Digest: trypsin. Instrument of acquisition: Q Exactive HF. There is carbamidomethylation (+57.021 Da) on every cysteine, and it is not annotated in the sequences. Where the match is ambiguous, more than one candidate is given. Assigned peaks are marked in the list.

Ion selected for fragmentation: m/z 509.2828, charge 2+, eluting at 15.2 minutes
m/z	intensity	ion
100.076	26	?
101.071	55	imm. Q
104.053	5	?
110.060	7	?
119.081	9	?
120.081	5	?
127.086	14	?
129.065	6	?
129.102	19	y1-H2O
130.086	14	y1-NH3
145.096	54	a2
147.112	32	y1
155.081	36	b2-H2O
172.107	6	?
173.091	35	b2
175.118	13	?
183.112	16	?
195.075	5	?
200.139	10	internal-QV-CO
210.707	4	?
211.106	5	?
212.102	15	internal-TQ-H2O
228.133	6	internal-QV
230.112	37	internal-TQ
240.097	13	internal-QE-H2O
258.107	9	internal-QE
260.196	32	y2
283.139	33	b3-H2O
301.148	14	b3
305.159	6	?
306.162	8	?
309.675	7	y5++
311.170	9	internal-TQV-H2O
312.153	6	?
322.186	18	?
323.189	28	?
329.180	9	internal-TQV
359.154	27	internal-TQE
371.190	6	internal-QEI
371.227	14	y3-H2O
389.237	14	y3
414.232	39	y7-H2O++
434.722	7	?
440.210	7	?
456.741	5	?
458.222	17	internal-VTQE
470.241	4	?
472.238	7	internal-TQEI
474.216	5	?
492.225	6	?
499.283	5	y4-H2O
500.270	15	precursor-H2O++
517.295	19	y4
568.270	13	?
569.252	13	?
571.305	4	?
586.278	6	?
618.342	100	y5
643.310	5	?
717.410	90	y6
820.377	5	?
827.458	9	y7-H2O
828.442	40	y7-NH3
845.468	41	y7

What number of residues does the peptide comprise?
9 residues.

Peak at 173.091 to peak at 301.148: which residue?
With a residue mass of 128.059, glutamine (Q) matches the gap of 128.057.

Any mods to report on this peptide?
No, nothing to report.

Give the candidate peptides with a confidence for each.
ATQVTQEIK
Chance of being right: 99%

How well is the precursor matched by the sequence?
The calculated m/z equals 509.2824; accordingly, the error equals +0.8 ppm.

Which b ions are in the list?
b2 and b3.